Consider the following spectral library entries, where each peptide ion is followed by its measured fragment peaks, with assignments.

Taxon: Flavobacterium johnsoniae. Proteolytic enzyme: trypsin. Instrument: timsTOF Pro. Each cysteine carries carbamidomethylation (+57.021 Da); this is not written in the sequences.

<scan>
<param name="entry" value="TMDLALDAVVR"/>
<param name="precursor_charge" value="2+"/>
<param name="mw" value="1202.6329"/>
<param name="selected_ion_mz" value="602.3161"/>
<mz_array>836.44 971.55 743.44 559.32 348.12 974.51 549.27 1094.53 856.53 476.27 672.39 413.24 776.40 455.22 599.51 375.25 777.42 991.58 768.86 251.14 365.19 514.24 492.74 600.28 539.78 658.34 502.76 502.26 1093.50 458.22 799.37 1020.49 856.42 481.26 855.93 487.21 545.29 637.84 649.81 775.91 828.92 529.79 806.39 527.24 584.31 886.42 810.41 978.50 369.18 682.38 303.21 1025.44 436.23 480.28 766.89 384.19 671.24 300.15 771.48 772.38 815.50 351.17 373.26 583.79 605.29 678.35 764.44 631.37 322.18 544.29 592.30 822.45 995.55 444.29 721.37 262.09 582.25 750.42 808.42 375.15 556.36 604.34 521.22 766.39 574.28 592.36 700.47 557.81 584.35 329.18 931.52 645.33 973.53 1009.47 720.36 842.39 291.11 324.12 433.21 596.27</mz_array>
<intensity_array>999 543 479 448 357 246 229 218 194 171 148 132 124 123 123 121 120 117 115 111 111 110 106 103 100 100 97 92 92 91 91 90 89 86 86 85 85 85 85 85 85 83 83 81 81 81 80 80 79 79 78 78 77 77 77 75 75 74 74 74 74 73 73 73 73 73 73 72 71 71 69 68 68 67 66 65 65 65 65 63 63 63 62 62 61 61 61 60 60 59 59 57 57 57 56 56 55 55 55 55</intensity_array>
<annotation>"" "y9" "y7" "y5" "b3" "" "" "" "y8" "" "y6" "internal DLAL" "" "" "" "" "" "" "" "" "" "b5-H2O" "" "" "" "" "" "" "" "" "" "" "" "" "" "" "" "" "" "" "" "" "" "" "" "" "" "" "" "" "" "" "" "" "" "" "" "" "" "" "" "" "y3" "" "" "" "" "" "" "" "" "" "" "y4" "" "" "" "" "" "" "" "" "" "" "" "" "" "" "" "" "" "b6" "" "" "" "" "" "" "" ""</annotation>
</scan>
Reliability: very likely

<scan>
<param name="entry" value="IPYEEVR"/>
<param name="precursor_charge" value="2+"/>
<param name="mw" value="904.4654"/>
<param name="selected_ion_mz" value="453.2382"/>
<mz_array>695.33 792.39 532.27 274.18 774.37 396.71 695.29 233.13 293.11 633.28 261.12 723.32 503.25 403.23 821.38 257.16 450.15 677.33 539.25 678.33 794.10 377.13 423.16 678.31 404.22 444.24 591.32 704.43 796.40 514.26 486.25 392.17 517.40 520.21 798.95</mz_array>
<intensity_array>999 866 442 114 79 51 51 38 37 36 33 32 32 31 31 29 29 28 27 27 27 26 26 26 25 25 25 25 24 23 18 16 14 14 11</intensity_array>
<annotation>"y5" "y6" "y4" "y2" "y6-H2O" "" "" "internal PY-CO" "" "" "internal PY" "" "b4" "y3" "" "y2-NH3" "" "" "" "" "" "" "" "y5-NH3" "" "" "" "" "" "y4-H2O" "" "" "" "" ""</annotation>
</scan>
Reliability: near certain

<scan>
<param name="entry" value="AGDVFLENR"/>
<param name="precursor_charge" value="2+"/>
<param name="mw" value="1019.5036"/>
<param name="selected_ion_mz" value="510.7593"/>
<mz_array>678.35 531.29 531.29 777.42 418.20 533.28 792.43 315.17 343.15 289.16 853.45 444.22 950.48 892.45 949.48 502.23 244.12 245.09 445.21 610.78 865.45 399.19 415.20 219.15 434.20 652.36 338.21 832.49 875.44 533.35 679.34 505.28 538.26 555.26 582.37 851.43 490.23 493.23 515.26 793.40 548.28 635.32 676.33 431.23 461.21 595.25 693.34 779.39 763.33 597.29 694.39 908.49 581.29 763.40 337.15 644.30 665.85 790.40 820.48 420.20 852.45 466.25 678.32 260.20 502.26 664.35 401.17 781.42 318.18 691.31 679.39 681.76 795.41 788.36 558.26 545.31 668.29 541.31 732.36 925.99 679.91 595.31 680.16 784.37 472.25 632.32 679.07 679.42</mz_array>
<intensity_array>999 352 262 213 187 91 89 86 85 83 81 78 72 69 69 67 65 65 63 55 45 44 44 41 41 40 39 39 39 37 37 36 36 35 35 35 35 34 34 34 33 33 33 32 32 32 32 32 31 31 30 30 29 29 29 29 29 29 28 27 27 26 26 25 25 25 24 24 23 23 22 22 22 21 21 19 19 19 19 17 16 15 15 15 15 12 12 12</intensity_array>
<annotation>"y5" "y4" "" "y6" "y3" "" "" "" "" "y2" "" "" "" "y7" "" "" "" "" "" "" "" "" "" "" "" "" "" "" "" "" "" "" "" "" "" "" "b5" "" "" "" "" "" "" "" "" "" "" "" "" "" "" "" "" "" "" "" "" "" "" "" "" "" "" "" "" "" "y3-NH3" "" "" "" "" "" "" "" "" "" "" "" "" "" "" "" "" "" "" "" "" ""</annotation>
</scan>
Reliability: near certain